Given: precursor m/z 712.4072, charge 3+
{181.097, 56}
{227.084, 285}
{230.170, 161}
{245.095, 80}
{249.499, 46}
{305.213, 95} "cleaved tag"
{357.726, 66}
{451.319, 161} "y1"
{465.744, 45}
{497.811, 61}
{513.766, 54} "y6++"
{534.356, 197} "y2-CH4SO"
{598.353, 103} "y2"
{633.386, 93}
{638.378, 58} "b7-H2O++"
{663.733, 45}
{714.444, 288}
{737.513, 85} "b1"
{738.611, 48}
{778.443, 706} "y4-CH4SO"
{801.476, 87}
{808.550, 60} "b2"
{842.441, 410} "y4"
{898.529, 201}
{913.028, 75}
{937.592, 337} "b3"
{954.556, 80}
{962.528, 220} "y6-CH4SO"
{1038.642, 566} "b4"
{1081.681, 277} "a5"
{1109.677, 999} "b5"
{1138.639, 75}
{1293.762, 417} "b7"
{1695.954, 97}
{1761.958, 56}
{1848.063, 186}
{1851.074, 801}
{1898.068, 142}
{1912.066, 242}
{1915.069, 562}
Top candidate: [TMTpro]-K[TMTpro]AETAPSPM[Oxidation]M[Oxidation]K[TMTpro]
How sure: 0.99
Monoisotopic mass: 2134.1948 Da; Mass error: +2.3 ppm; Bonds covered: 8 of 10

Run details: The protease used was trypsin. The experiment used Orbitrap Exploris 480 as its mass spectrometer. Fragment peaks have been charge-reduced to 1+ wherever their charge could be determined.